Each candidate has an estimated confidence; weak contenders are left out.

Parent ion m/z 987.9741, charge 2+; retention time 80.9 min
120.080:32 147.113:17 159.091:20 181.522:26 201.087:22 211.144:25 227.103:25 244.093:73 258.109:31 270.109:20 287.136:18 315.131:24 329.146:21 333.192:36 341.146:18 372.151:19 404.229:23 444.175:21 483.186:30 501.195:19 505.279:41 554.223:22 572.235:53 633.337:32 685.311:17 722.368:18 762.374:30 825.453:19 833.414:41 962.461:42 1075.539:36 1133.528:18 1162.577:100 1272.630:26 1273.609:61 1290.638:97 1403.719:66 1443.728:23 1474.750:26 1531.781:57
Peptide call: AGDAEGAIQSLEAEQTAWK [0.99]
Modifications: none | Precursor mass error: +0.3 ppm | Matched intensity: 82% | Cleavages seen: 16 of 18 | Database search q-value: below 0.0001 | From protein: Signal recognition particle subunit SRP72 (TGME49_275802, S8GJ89) | Species: Toxoplasma gondii | Observed mass: 1973.934 Da | Order not shown by the fragments: A1-D3
Peak annotations: 147.113 (y1); 159.091 (imm W); 201.087 (int(AE)); 244.093 (b3); 258.109 (int(EQ)); 287.136 (a4); 315.131 (b4); 329.146 (int(AEQ)); 333.192 (y2); 404.229 (y3); 444.175 (b5); 483.186 (b6-H2O); 501.195 (b6); 505.279 (y4); 554.223 (b7-H2O); 572.235 (b7); 633.337 (y5); 685.311 (b8); 762.374 (y6); 833.414 (y7); 962.461 (y8); 1075.539 (y9); 1162.577 (y10); 1272.630 (y11-H2O); 1273.609 (y11-NH3); 1290.638 (y11); 1403.719 (y12); 1474.750 (y13); 1531.781 (y14)

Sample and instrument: The sample was obtained from Toxoplasma gondii ME49. The proteins underwent trypsin digestion. Recorded on Orbitrap Eclipse.